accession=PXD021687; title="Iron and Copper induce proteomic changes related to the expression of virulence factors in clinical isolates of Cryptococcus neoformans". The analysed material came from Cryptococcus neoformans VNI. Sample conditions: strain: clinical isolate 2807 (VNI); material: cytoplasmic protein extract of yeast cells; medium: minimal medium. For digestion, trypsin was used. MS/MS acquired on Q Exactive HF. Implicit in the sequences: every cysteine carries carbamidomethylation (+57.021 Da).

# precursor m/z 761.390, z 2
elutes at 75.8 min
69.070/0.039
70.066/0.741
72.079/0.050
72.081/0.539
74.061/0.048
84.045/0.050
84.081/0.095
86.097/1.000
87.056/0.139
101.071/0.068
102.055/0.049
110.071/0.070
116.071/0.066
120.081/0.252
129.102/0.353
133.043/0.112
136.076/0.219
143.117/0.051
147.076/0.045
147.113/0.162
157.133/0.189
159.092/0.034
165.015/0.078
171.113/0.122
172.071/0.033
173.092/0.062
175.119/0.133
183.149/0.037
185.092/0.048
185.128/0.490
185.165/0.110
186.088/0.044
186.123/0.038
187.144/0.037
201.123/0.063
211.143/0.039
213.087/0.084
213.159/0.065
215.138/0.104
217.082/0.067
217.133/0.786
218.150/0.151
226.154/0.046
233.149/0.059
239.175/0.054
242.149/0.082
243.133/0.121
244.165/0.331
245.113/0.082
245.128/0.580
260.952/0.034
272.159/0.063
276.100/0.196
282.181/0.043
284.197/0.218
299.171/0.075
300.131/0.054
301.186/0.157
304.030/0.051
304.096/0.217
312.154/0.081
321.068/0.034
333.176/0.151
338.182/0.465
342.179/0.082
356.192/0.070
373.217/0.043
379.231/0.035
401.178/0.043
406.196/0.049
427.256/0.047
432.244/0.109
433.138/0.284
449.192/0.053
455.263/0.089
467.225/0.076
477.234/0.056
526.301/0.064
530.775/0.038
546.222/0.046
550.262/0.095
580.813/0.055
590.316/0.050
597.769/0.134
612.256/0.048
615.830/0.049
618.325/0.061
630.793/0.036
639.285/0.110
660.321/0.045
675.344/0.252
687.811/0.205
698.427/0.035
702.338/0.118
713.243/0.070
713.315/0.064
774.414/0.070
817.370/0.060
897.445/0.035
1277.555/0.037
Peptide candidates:
#1 LANGQTYVGWVDAK (prob. 0.99)
PTMs: none; Explained intensity: 39%; Backbone bonds with an ion: 10 of 13; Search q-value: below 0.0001; Taxon: Cryptococcus neoformans; Precursor neutral mass: 1520.765 Da
Matched peaks: imm(L/I) at 86.10, imm(V) at 72.08, b2 at 185.13, b4-H2O at 338.18, y1-H2O at 129.10, y6 at 675.34, imm(Y) at 136.08, a2 at 157.13, y1 at 147.11, y2 at 218.15, y3 at 333.18, imm(N) at 87.06, y4 at 432.24, imm(K-NH3) at 84.08, b5-NH3 at 467.23, b3 at 299.17, b4 at 356.19, y7 at 774.41, imm(Q) at 101.07, y2-NH3 at 201.12, y5 at 618.33, int(NGQ) at 300.13, imm(Q-NH3) at 84.05, imm(T) at 74.06, y12-H2O²⁺ at 660.32, int(WVD) at 401.18, imm(W) at 159.09